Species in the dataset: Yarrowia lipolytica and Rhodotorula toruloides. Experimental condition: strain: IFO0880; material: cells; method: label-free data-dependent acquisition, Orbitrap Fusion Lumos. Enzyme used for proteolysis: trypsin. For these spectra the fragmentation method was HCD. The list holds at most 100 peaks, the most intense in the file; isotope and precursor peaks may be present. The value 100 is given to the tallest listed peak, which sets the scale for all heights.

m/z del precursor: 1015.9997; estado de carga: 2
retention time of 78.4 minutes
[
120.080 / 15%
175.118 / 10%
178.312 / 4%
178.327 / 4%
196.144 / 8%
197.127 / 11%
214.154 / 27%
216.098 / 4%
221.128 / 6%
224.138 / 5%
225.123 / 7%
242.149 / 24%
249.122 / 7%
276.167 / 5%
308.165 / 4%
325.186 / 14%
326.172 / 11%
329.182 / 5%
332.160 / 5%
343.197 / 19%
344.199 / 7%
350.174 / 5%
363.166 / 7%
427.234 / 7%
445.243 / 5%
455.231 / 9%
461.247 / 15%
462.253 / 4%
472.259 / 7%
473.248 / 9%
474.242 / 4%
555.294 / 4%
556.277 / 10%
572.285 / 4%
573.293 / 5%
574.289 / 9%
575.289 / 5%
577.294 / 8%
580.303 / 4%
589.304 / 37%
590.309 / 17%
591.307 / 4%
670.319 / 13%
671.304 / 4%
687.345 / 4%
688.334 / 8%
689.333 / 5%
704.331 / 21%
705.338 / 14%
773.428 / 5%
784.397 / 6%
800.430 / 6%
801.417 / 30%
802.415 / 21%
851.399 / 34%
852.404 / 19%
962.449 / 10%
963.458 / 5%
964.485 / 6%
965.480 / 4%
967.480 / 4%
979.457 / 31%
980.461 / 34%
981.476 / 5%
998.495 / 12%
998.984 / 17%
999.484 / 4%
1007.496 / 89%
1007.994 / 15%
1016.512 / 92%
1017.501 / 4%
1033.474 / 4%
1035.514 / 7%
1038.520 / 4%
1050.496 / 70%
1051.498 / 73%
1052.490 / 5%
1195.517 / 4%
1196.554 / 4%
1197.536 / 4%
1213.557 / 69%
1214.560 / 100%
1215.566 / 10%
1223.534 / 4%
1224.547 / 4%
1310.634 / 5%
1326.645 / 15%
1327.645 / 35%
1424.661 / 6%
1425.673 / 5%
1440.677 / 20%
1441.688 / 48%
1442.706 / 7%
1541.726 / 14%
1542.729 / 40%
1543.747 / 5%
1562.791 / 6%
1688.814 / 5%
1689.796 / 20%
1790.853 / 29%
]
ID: QLTFTNLYAQFDQGQTR
Probability: 0.99
PTMs: none
Calculated mass: 2029.9858 Da
Precursor mass error: -0.4 ppm
Matched intensity: 67%
Bond coverage: 14 of 16
Observed mass: 2029.985 Da
Order not fixed by the main ion series: Q1-L2, G14-Q15
What each peak is:
120.080,F immonium
175.118,y(1)
214.154,a(2)
216.098,int TN
221.128,int TF-CO
224.138,b(2)-H2O
225.123,b(2)-NH3
242.149,b(2)
249.122,int TF
276.167,y(2)
325.186,b(3)-H2O
326.172,b(3)-NH3
329.182,int TNL
343.197,b(3)
344.199,b(3) isotope
363.166,int FTN
461.247,y(4)
462.253,y(4) isotope
472.259,b(4)-H2O
572.285,y(5)-NH3
573.293,b(5)-H2O
574.289,b(5)-NH3
575.289,b(5)-NH3 isotope
589.304,y(5)
590.309,y(5) isotope
591.307,y(5) 2nd isotope
687.345,b(6)-H2O
688.334,b(6)-NH3
689.333,b(6)-NH3 isotope
704.331,y(6)
705.338,y(6) isotope
800.430,b(7)-H2O
801.417,b(7)-NH3
802.415,b(7)-NH3 isotope
851.399,y(7)
852.404,y(7) isotope
964.485,b(8)-NH3
965.480,b(8)-NH3 isotope
979.457,y(8)
980.461,y(8) isotope
1007.496,p-NH3++
1007.994,p-NH3++ isotope
1033.474,y(9)-NH3
1035.514,b(9)-NH3
1050.496,y(9)
1051.498,y(9) isotope
1213.557,y(10)
1214.560,y(10) isotope
1215.566,y(10) 2nd isotope
1310.634,b(11)-NH3
1326.645,y(11)
1424.661,b(12)-H2O
1425.673,b(12)-H2O isotope
1440.677,y(12)
1541.726,y(13)
1688.814,y(14)